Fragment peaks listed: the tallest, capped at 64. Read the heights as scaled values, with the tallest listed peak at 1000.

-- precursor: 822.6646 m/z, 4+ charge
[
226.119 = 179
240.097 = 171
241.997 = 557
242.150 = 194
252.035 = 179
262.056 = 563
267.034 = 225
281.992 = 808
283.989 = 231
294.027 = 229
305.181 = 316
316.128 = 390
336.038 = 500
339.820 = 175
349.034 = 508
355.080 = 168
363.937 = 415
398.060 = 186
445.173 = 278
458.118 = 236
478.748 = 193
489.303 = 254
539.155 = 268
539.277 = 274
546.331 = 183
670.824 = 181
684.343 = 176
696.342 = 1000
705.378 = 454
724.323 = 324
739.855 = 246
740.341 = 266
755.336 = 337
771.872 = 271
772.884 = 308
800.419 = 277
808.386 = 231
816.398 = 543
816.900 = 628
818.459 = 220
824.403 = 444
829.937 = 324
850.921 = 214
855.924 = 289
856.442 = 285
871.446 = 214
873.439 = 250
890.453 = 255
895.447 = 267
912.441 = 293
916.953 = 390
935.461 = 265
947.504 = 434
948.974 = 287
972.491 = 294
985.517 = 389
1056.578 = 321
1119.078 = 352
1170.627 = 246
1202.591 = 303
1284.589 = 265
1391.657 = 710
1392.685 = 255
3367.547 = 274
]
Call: LSANKELQTPAKENGEVSPW[+31.9898]EELSEALSAK (0.40) or something unlisted (0.60)
Observed mass: 3286.629 Da
Identified fragments: 305.181 -> y3 | 445.173 -> internal PW[+31.9898]E | 489.303 -> y5 | 696.342 -> y12++ | 705.378 -> y7 | 739.855 -> y13++ | 818.459 -> y8 | 855.924 -> b16++ | 947.504 -> y9 | 948.974 -> b18++ | 985.517 -> b9 | 1202.591 -> y22++ | 1391.657 -> y12

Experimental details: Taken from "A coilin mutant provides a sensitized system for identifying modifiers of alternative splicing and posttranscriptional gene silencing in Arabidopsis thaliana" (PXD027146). Organism: Arabidopsis thaliana. The sample: strain: Col-0; material: seedlings; time: 2 weeks old. Proteins were cut into peptides with trypsin. For these measurements the instrument was Q Exactive and fragmentation was done by HCD.